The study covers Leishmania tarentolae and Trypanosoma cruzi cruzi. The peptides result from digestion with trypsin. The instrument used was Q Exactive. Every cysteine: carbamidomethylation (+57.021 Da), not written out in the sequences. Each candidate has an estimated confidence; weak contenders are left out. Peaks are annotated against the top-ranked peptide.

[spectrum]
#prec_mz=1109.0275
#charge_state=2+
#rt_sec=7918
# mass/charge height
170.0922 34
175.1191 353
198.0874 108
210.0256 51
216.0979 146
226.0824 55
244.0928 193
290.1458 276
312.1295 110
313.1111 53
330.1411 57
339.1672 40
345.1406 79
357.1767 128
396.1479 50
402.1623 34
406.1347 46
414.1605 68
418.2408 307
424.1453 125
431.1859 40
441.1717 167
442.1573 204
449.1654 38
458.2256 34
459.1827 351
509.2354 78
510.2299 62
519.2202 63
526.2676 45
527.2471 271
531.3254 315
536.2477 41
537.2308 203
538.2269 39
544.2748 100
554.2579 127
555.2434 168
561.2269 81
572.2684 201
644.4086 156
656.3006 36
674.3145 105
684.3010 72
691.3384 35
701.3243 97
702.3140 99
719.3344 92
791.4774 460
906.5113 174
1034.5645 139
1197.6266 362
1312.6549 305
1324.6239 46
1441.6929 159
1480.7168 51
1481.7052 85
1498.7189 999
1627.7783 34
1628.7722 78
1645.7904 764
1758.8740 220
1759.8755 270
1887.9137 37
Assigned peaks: 1498.7189 y12, 1645.7904 y13, 791.4774 y6, 1197.6266 y9, 175.1191 y1, 459.1827 b5, 531.3254 y4, 418.2408 y3, 1312.6549 y10, 290.1458 y2, 1759.8755 y14 13C, 1758.8740 y14, 442.1573 b5-NH3, 572.2684 b6, 244.0928 internal NE, 906.5113 y7, 555.2434 b6-NH3, 441.1717 b5-H2O, 1441.6929 y11, 644.4086 y5, 216.0979 b3, 1034.5645 y8, 357.1767 internal NEL, 554.2579 b6-H2O, 312.1295 b4-H2O, 198.0874 b3-H2O, 544.2748 a6, 702.3140 b7-NH3, 701.3243 b7-H2O, 719.3344 b7, 345.1406 internal TNE, 1628.7722 y13-NH3, 330.1411 b4, 226.0824 internal NE-H2O, 313.1111 b4-NH3, 1480.7168 y12-H2O, 339.1672 internal NEL-H2O, 431.1859 a5, 449.1654 internal FGED, 1887.9137 y15, 691.3384 a7, 1627.7783 y13-H2O, 458.2256 internal TNEL, 402.1623 internal GTNE
Peptide: GGTNELFGEDYQDFLLKDR
Probability correct: 0.99
Modified residues: none
Molecular formula: C98H145N25O34
Calculated monoisotopic mass: 2216.0386 Da
Mass error: +0.8 ppm
Protein: Rhodanese domain-containing protein (LtaPh_3035700, A0A640KTV9)
Protein's organism: Leishmania tarentolae
Order not shown by the fragments: G1-T3